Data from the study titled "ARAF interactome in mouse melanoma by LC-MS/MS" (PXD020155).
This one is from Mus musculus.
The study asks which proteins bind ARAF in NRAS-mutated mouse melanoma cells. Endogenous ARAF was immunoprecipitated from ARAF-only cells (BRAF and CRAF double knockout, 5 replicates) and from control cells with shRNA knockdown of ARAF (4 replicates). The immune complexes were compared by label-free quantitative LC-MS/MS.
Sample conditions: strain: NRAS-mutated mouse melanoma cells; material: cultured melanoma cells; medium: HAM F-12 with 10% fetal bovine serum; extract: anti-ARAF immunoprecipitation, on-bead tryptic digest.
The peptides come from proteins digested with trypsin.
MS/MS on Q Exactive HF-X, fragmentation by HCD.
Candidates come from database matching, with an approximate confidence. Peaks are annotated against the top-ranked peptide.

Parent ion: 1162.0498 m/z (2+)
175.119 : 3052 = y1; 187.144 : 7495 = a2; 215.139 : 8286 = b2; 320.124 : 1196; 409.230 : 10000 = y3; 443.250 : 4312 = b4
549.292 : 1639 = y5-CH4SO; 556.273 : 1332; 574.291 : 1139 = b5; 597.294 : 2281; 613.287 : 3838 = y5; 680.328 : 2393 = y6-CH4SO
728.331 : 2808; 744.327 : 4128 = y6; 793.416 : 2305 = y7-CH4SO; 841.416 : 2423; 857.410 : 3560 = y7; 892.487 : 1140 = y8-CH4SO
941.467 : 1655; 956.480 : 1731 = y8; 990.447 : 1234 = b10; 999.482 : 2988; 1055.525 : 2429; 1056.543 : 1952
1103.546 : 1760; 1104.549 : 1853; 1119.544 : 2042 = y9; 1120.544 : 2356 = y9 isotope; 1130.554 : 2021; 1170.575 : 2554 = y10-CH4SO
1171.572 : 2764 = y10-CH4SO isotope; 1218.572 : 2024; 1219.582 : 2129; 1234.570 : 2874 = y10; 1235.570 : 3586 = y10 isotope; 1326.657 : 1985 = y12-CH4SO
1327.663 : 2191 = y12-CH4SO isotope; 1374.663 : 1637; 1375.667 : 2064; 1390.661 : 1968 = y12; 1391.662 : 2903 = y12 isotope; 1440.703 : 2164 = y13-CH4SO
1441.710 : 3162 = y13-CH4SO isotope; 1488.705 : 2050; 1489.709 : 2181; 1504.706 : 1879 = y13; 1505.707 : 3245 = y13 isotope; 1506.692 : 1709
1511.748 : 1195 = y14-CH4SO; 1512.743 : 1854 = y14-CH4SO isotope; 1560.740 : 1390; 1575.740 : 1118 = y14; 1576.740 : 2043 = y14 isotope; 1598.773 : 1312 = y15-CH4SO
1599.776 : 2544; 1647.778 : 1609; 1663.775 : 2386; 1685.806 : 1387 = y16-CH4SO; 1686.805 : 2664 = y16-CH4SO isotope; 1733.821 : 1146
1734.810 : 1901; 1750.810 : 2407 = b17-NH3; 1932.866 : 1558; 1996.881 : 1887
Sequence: TIIDMSSANGVDYVIMGM(ox)PHR (0.70); or TIIDMSSANGVDYVIM(ox)GMPHR (0.30)
These differ only in where the modification sits.
From protein: 2-oxoglutarate dehydrogenase complex component E1 (Ogdh, Q60597) | Location: 292-312